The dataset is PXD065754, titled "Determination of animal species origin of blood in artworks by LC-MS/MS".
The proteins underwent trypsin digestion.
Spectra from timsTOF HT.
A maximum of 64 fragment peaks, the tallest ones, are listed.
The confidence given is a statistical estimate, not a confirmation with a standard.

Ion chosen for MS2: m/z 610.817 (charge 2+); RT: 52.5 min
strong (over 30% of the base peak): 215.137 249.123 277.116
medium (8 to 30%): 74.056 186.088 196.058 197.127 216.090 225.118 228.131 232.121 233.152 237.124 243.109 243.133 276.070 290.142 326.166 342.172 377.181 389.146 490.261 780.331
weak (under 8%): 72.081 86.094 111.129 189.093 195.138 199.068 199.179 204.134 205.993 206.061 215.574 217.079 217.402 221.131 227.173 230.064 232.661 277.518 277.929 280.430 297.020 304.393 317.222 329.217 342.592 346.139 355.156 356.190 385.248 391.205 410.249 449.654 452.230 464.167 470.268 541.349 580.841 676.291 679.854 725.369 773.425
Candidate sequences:
#1 FEINQVLSDR (prob. 90%)
Molecular formula: C53H85N15O18; Monoisotopic mass: 1219.6197 Da; Share of listed intensity explained: 35%; Neutral mass: 1219.619 Da; Order not shown by the fragments: F1-E2, I3-V6, D9-R10
Identified fragments: imm(V) 72.081, imm(L/I) 86.094, a(2) 249.123, b(2) 277.116, y(2) 290.142, int(INQ) 356.190, y(3) 377.181, y(4) 490.261